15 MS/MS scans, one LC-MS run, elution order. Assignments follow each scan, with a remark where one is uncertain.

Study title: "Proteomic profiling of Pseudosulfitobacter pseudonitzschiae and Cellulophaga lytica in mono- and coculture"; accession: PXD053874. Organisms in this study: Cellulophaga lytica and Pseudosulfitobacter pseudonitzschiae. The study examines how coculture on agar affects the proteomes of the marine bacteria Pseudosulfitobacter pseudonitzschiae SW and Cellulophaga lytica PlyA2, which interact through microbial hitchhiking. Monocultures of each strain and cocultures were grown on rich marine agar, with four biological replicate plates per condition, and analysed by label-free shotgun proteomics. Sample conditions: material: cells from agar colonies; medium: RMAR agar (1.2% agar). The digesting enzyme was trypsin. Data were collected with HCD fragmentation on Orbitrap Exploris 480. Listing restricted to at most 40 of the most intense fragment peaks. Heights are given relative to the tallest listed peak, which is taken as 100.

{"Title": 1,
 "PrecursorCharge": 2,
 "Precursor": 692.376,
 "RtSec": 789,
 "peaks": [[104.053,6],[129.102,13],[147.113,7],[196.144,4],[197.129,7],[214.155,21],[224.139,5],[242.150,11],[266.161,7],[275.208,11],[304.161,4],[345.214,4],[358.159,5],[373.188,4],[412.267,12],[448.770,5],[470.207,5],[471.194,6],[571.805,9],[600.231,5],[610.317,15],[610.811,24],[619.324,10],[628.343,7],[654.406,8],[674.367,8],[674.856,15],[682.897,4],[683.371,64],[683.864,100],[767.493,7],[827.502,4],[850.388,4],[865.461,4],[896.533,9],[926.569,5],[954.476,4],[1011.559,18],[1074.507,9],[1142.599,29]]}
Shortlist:
1. QLMDELNKHKK [almost certain]
Molecular formula: C59H102N18O18S | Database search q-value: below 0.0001 | Organism: Cellulophaga lytica | Neutral mass: 1382.737 Da
Peak identities:
104.053,imm(M)
129.102,y1-H2O
147.113,y1
214.155,a2
224.139,b2-H2O
242.150,b2
266.161,KH internal
275.208,y2
358.159,DEL internal
373.188,b3
412.267,y3
448.770,y7++
470.207,b4-H2O
471.194,b4-NH3
571.805,y9++
600.231,b5-NH3
610.317,b10-H2O++
610.811,b10-NH3++
619.324,b10++
628.343,y10++
654.406,y5
683.371,parent-H2O++
683.864,parent-NH3++
767.493,y6
896.533,y7
954.476,b8-H2O
1011.559,y8
1142.599,y9

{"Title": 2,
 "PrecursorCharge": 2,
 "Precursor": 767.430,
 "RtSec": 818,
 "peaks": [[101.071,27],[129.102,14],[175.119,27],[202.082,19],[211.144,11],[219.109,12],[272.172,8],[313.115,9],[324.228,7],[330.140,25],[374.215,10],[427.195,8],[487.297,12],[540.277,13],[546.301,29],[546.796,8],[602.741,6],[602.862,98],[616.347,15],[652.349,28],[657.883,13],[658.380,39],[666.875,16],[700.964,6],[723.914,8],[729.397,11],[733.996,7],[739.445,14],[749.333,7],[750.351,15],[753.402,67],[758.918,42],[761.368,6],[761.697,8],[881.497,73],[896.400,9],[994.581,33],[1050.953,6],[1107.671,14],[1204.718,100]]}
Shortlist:
1. SNQPLIKHELAQR [almost certain]
Molecular formula: C66H112N22O20 | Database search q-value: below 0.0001 | Organism: Cellulophaga lytica | Neutral mass: 1532.845 Da
Peak identities:
101.071,imm(Q)
175.119,y1
202.082,b2
211.144,PL internal
313.115,b3-NH3
324.228,PLI internal
330.140,b3
374.215,y3
427.195,b4
487.297,y4
540.277,b5
602.862,y10++
616.347,y5
657.883,y11-H2O++
658.380,y11-NH3++
723.914,y12++
753.402,y6
758.918,parent-NH3++
881.497,y7
994.581,y8
1107.671,y9
1204.718,y10

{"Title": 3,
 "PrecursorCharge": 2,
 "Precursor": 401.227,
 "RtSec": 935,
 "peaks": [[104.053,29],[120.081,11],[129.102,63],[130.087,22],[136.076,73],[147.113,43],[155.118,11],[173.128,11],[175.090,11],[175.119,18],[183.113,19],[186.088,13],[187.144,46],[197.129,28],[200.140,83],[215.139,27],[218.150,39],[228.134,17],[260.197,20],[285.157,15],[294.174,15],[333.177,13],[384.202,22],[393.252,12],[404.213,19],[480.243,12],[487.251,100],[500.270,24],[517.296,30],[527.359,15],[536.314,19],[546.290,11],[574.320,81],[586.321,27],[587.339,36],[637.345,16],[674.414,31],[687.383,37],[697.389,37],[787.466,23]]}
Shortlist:
1. NLGIADAK [almost certain]
Molecular formula: C34H60N10O12 | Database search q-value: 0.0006 | Organism: Cellulophaga lytica | Neutral mass: 800.439 Da
Peak identities:
129.102,y1-H2O
130.087,y1-NH3
147.113,y1
200.140,a2
218.150,y2
228.134,b2
285.157,b3
333.177,y3
404.213,y4
500.270,y5-NH3
517.296,y5
574.320,y6

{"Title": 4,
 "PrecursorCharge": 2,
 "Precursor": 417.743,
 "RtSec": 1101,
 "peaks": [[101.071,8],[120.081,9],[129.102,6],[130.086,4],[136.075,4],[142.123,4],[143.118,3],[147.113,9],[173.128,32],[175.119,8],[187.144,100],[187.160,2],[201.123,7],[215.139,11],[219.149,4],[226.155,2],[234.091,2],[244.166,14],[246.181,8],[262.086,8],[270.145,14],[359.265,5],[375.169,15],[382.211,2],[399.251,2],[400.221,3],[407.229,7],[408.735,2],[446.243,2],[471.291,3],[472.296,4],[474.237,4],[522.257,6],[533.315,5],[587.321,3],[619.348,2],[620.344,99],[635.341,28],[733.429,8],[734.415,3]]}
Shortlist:
1. TISC[+71.0371]LVK [highly likely]
Organism: Cellulophaga lytica | Neutral mass: 833.471 Da
Peak identities:
129.102,y1-H2O
130.086,y1-NH3
147.113,y1
173.128,IS-CO internal
187.144,a2
201.123,IS internal
215.139,b2
234.091,SC[+71.0371]-CO internal
246.181,y2
262.086,SC[+71.0371] internal
359.265,y3
375.169,ISC[+71.0371] internal
408.735,parent-H2O++
474.237,SC[+71.0371]LV internal
533.315,y4
620.344,y5
733.429,y6

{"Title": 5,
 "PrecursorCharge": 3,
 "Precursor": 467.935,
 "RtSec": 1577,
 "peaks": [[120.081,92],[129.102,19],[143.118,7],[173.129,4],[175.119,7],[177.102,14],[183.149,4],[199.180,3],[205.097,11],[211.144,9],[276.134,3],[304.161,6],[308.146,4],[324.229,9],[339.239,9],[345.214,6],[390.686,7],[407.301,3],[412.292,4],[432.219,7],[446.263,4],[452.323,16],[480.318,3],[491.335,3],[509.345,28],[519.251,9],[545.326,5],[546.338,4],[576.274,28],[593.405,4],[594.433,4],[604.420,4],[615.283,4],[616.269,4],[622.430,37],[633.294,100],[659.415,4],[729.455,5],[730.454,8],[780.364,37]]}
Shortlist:
1. GIKPLIFGGSQER [almost certain]
Molecular formula: C63H104N18O18 | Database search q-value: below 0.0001 | Organism: Cellulophaga lytica | Neutral mass: 1400.783 Da
Peak identities:
120.081,imm(F)
143.118,a2
175.119,y1
177.102,FG-CO internal
183.149,PL-CO internal
205.097,FG internal
211.144,PL internal
304.161,y2
308.146,y6-H2O++
324.229,PLI internal
339.239,IKP internal
390.686,y7++
432.219,y3
452.323,IKPL internal
491.335,b5-H2O
509.345,b5
519.251,y4
576.274,y5
594.433,a6
604.420,b6-H2O
615.283,y6-H2O
616.269,y6-NH3
622.430,b6
633.294,y6
780.364,y7

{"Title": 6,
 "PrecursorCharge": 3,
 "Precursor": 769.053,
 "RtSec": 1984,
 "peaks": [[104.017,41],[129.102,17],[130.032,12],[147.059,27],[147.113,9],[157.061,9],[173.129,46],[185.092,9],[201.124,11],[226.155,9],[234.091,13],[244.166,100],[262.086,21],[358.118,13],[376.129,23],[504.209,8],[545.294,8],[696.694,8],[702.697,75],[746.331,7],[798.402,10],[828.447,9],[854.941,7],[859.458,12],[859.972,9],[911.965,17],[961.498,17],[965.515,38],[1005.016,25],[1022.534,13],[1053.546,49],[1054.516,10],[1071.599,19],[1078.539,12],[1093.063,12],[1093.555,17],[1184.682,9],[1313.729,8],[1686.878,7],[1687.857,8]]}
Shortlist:
1. C[+71.0371]SNPDYQLEIGKEVLSVDPK [highly likely]
Organism: Cellulophaga lytica | Neutral mass: 2304.137 Da
Peak identities:
129.102,y1-H2O
147.059,a1
147.113,y1
173.129,LS-CO internal
201.124,LS internal
226.155,y2-H2O
234.091,a2
244.166,y2
262.086,b2
358.118,b3-H2O
376.129,b3
504.209,PDYQ internal
545.294,y5
746.331,PDYQLE internal
965.515,y17++
1022.534,y18++
1071.599,y10
1184.682,y11
1313.729,y12

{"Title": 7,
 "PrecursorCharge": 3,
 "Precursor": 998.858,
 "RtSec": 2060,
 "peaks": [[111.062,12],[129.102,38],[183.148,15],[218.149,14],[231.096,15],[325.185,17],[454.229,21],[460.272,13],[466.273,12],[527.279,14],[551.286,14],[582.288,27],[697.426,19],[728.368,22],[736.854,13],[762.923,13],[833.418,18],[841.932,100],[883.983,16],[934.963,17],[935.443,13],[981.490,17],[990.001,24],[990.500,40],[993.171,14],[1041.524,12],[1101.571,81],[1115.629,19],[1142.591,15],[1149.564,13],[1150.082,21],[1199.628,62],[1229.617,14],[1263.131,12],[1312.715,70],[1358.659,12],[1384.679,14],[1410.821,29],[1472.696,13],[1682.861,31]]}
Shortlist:
1. KVEINITDTGAGIPINEQPYIFDRYK [highly likely]
Molecular formula: C136H212N34O42 | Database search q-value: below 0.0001 | Organism: Cellulophaga lytica | Neutral mass: 2993.552 Da
Peak identities:
129.102,y1-H2O
325.185,PIN internal
454.229,PINE internal
466.273,y3
527.279,b10-H2O++
551.286,y8++
582.288,PINEQ internal
697.426,b6
728.368,y5
736.854,y11++
833.418,y13-NH3++
841.932,y13++
993.171,parent-NH3+++
1041.524,y18++
1101.571,y8
1142.591,b11
1149.564,y20++
1199.628,b12
1229.617,y9
1263.131,y22++
1312.715,b13
1358.659,y10
1472.696,y11
1682.861,y13

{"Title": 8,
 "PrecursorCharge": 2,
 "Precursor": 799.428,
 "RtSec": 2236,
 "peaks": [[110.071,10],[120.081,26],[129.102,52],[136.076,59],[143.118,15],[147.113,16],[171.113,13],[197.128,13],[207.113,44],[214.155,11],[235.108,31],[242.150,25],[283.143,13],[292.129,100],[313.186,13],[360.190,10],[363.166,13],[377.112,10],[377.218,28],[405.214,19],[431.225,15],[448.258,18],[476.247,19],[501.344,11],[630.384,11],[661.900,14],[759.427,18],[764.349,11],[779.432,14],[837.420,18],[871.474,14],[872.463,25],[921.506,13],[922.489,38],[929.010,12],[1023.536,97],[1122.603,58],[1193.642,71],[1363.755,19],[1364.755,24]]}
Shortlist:
1. AYGLAVTYEEQLLK [almost certain]
Molecular formula: C74H116N16O23 | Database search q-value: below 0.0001 | Organism: Cellulophaga lytica | Neutral mass: 1596.841 Da
Peak identities:
129.102,y1-H2O
136.076,imm(Y)
143.118,GL-CO internal
147.113,y1
171.113,GL internal
207.113,a2
214.155,QL-CO internal
235.108,b2
242.150,QL internal
292.129,b3
377.218,a4
405.214,b4
448.258,a5
476.247,b5
501.344,y4
630.384,y5
759.427,y6
922.489,y7
1023.536,y8
1122.603,y9
1193.642,y10
1363.755,y12
1364.755,y12 M+1

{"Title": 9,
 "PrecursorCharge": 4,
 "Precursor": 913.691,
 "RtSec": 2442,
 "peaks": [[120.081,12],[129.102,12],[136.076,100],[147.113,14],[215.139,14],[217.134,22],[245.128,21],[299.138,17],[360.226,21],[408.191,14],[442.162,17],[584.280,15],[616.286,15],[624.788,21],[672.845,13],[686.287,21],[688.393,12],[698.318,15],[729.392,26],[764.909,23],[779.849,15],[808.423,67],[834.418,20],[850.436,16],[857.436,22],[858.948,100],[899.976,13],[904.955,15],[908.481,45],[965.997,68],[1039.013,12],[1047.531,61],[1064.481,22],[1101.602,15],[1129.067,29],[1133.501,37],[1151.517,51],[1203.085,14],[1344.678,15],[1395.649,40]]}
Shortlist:
1. ELGFHPYGYSPFYYDVTSALNENGNKNTINVK [almost certain]
Molecular formula: C167H239N41O52 | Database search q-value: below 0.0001 | Organism: Cellulophaga lytica | Neutral mass: 3650.735 Da
Peak identities:
120.081,imm(F)
129.102,y1-H2O
136.076,imm(Y)
147.113,y1
215.139,a2
217.134,PF-CO internal
245.128,PF internal
360.226,y3
408.191,PFY internal
442.162,YYD internal
584.280,b5
624.788,b11++
672.845,y12++
686.287,PFYYD internal
688.393,y6
698.318,b12++
729.392,y13++
764.909,y14++
779.849,b13++
808.423,y15++
834.418,y22+++
850.436,y16-NH3++
858.948,y16++
899.976,y17-NH3++
908.481,y17++
965.997,y18++
1039.013,y19-NH3++
1047.531,y19++
1064.481,b9
1101.602,y10
1129.067,y20++
1133.501,b10-H2O
1151.517,b10
1344.678,y12
1395.649,b12

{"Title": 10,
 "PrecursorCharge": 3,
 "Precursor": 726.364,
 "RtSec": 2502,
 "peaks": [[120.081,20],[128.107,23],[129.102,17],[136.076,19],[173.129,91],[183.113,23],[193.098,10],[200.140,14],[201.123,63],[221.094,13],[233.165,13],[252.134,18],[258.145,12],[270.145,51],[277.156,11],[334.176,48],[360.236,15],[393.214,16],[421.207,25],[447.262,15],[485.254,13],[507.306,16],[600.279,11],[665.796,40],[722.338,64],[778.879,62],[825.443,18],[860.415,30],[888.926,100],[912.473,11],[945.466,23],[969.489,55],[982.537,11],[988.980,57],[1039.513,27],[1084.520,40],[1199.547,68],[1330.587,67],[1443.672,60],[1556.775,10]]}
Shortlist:
1. VTSLGYILMDDGSGNFFGRK [almost certain]
Molecular formula: C97H149N25O30S | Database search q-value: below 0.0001 | Organism: Cellulophaga lytica | Neutral mass: 2176.070 Da
Peak identities:
120.081,imm(F)
129.102,y1-H2O
136.076,imm(Y)
173.129,a2
183.113,b2-H2O
193.098,GY-CO internal
201.123,b2
221.094,GY internal
258.145,SLG internal
270.145,b3-H2O
277.156,YI internal
334.176,LGY internal
360.236,y3
421.207,SLGY internal
447.262,LGYI internal
485.254,y9++
507.306,y4
600.279,y11++
665.796,y12++
722.338,y13++
778.879,y14++
825.443,y7
860.415,y15++
888.926,y16++
912.473,y8
945.466,y17++
969.489,y9
988.980,y18++
1039.513,y19++
1084.520,y10
1199.547,y11
1330.587,y12
1443.672,y13
1556.775,y14

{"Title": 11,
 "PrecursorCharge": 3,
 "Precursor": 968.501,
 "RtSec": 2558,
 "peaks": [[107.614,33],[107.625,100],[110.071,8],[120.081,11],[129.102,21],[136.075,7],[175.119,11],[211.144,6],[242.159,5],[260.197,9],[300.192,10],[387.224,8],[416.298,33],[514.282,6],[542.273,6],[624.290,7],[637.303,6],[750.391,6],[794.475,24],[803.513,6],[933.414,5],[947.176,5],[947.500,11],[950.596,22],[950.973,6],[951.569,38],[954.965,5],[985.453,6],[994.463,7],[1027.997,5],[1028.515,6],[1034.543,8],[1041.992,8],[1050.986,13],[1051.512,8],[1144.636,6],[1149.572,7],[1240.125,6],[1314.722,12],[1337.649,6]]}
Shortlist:
1. GLSHFFM(ox)GSIGEDVANHATIPVVTFKI [about even]
Neutral mass: 2902.481 Da
Peak identities:
110.071,imm(H)
120.081,imm(F)
260.197,y2
542.273,b5
803.513,y7
985.453,b19-H2O++
994.463,b19++
1034.543,y20++
1041.992,b20-H2O++
1050.986,b20++
1240.125,b24-H2O++

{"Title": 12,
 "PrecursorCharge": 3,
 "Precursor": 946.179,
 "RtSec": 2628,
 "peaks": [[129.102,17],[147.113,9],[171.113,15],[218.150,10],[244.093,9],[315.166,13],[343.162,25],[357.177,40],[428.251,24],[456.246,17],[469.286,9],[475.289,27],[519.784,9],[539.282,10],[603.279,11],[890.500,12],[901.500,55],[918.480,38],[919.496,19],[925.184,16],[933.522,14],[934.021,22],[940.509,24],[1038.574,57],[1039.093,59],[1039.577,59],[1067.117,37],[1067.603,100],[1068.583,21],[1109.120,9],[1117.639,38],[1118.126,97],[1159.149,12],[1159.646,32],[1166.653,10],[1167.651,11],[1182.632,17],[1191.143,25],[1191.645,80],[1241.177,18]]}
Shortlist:
1. IGADVM(ox)TGPLSSIEGLLKHPLTDSGLAK [highly likely]
Molecular formula: C124H210N32O41S | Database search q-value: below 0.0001 | Organism: Cellulophaga lytica | Neutral mass: 2835.515 Da
Peak identities:
129.102,y1-H2O
147.113,y1
171.113,b2
218.150,y2
244.093,GAD internal
343.162,GADV internal
357.177,b4
428.251,a5
456.246,b5
475.289,y5
519.784,y10++
539.282,b6-CH4SO
603.279,b6
901.500,y9
933.522,y18++
934.021,y18++ M+1
940.509,parent-NH3+++
1109.120,y22-NH3++
1159.149,y23-CH4SO++
1159.646,y23-CH4SO++ M+1
1166.653,y11
1167.651,y11 M+1
1182.632,y23-NH3++
1191.143,y23++

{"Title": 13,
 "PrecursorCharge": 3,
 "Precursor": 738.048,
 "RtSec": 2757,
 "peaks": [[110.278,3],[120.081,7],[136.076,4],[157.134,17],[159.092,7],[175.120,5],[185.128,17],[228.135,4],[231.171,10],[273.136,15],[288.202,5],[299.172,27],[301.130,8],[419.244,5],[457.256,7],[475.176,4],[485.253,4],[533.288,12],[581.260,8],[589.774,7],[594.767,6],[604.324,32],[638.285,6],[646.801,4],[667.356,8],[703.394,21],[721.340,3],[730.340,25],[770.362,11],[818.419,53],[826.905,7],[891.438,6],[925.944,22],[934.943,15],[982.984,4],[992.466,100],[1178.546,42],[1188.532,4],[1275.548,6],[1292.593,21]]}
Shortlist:
1. GNTALDHAKMQGLSDLESLLV [highly likely]
Molecular formula: C94H158N26O33S | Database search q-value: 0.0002 | Organism: Cellulophaga lytica | Neutral mass: 2211.122 Da
Peak identities:
231.171,y2
770.362,b15++
826.905,b16++
891.438,b17++
925.944,b18-H2O++
934.943,b18++
982.984,b19-NH3++

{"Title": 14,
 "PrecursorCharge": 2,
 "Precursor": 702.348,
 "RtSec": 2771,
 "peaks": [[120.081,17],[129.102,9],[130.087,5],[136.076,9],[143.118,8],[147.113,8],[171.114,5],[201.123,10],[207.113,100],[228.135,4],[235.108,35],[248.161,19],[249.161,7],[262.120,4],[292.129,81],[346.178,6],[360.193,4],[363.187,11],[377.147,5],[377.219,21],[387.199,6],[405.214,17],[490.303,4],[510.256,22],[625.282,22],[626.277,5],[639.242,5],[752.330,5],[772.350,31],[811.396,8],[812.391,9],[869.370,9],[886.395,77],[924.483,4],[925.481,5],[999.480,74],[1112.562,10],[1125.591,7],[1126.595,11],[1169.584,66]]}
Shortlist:
1. SFGLLNFDFDTK [almost certain]
Molecular formula: C66H94N14O20 | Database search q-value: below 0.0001 | Organism: Cellulophaga lytica | Neutral mass: 1402.681 Da
Peak identities:
120.081,imm(F)
129.102,y1-H2O
130.087,y1-NH3
143.118,GL-CO internal
147.113,y1
171.114,GL internal
207.113,a2
228.135,LN internal
235.108,b2
248.161,y2
262.120,NF internal
292.129,b3
363.187,y3
377.147,NFD internal
377.219,a4
387.199,b4-H2O
405.214,b4
510.256,y4
625.282,y5
772.350,y6
869.370,y7-NH3
886.395,y7
999.480,y8
1112.562,y9
1169.584,y10

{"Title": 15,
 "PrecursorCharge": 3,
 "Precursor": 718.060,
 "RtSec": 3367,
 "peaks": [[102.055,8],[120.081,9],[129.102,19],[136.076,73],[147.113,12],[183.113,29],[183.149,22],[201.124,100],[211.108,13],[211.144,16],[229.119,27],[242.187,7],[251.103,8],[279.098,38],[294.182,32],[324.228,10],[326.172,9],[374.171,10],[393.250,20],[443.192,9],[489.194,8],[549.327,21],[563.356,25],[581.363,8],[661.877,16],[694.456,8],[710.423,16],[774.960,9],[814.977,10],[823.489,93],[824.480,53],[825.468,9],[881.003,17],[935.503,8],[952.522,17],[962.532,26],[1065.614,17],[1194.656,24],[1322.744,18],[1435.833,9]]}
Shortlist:
1. EVYDPILKELQNFGIVFK [almost certain]
Molecular formula: C103H158N22O28 | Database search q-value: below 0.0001 | Organism: Cellulophaga lytica | Neutral mass: 2151.158 Da
Peak identities:
102.055,a1
120.081,imm(F)
129.102,y1-H2O
136.076,imm(Y)
147.113,y1
183.149,PI-CO internal
201.124,a2
211.108,b2-H2O
211.144,PI internal
229.119,b2
242.187,LK internal
251.103,YD-CO internal
279.098,YD internal
294.182,y2
324.228,PIL internal
326.172,DPI internal
374.171,b3-H2O
393.250,y3
489.194,b4-H2O
563.356,y5
581.363,PILKE internal
661.877,y11++
710.423,y6
774.960,y13++
814.977,y14-NH3++
823.489,y14++
881.003,y15++
935.503,y8-NH3
952.522,y8
962.532,y16++
1065.614,y9
1194.656,y10
1322.744,y11
1435.833,y12